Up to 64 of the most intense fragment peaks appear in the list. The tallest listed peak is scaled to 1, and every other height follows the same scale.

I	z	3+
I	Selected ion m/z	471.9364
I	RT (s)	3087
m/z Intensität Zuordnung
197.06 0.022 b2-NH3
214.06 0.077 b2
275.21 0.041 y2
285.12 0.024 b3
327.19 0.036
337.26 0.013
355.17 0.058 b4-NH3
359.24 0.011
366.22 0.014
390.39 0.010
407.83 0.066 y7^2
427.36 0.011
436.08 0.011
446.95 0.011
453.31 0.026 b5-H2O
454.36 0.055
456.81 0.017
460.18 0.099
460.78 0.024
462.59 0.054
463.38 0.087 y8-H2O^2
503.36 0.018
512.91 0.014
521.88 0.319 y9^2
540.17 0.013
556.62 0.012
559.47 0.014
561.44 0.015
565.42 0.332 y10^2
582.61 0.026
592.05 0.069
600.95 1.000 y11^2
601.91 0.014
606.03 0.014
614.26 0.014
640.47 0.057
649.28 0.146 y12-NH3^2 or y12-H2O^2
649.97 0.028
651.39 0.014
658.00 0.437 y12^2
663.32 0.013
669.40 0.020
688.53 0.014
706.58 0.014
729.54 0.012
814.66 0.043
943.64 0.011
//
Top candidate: VNASVEPTLIDKK - 99%
Chemical formula: C62H108N16O21
Calculated mass: 1412.7875 Da
Share of listed intensity explained: 76%
Bonds covered: 6 of 12
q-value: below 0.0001
Stretches of unproven order: V5-E6, P7-D11

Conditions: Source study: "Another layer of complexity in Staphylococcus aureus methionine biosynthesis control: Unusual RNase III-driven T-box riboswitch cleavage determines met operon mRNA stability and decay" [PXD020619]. The specimen is from Staphylococcus aureus subsp. aureus str. Newman. Glass-bead lysis, TCEP reduction, iodoacetamide alkylation, tryptic in-solution digest, C18 ZipTip desalting; nanoLC (20 cm C18, 180 min acetonitrile gradient) on Orbitrap Elite/Velos Pro, full scan at 60,000 resolution, top-20 CID MS/MS in ion trap. Protease for the digest: trypsin. Fragmentation type: CID. Expect fragment mass errors of up to 0.5 m/z.